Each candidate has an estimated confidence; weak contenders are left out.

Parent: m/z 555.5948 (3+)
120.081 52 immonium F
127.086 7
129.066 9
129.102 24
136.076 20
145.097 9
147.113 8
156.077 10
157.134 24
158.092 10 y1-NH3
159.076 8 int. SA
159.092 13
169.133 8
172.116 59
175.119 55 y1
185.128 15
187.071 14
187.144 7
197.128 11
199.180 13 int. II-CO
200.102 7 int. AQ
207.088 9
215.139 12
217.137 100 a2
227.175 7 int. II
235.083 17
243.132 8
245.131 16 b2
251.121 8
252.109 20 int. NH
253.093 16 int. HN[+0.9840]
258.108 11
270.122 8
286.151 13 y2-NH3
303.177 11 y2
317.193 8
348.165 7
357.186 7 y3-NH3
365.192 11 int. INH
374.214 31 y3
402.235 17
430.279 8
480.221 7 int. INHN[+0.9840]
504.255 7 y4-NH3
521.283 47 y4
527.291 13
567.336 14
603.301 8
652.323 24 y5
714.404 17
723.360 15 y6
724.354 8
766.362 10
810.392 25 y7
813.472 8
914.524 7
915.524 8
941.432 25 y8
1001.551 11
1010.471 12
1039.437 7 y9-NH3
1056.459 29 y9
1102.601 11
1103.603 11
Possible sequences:
1) MIINHN[+0.9840]MSAMFAQR [95%]
Mods: deamidation on N6
Elemental formula: C70H113N21O20S3
Error: -0.4 ppm
Bond coverage: 10 of 13
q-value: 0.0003

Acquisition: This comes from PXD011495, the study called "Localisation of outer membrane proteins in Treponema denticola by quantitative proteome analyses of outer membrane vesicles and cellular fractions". The analysed material came from Treponema denticola ATCC 35405. Sample conditions: strain: ATCC 35405. Digest: trypsin. Mass spectrometer used: Q Exactive.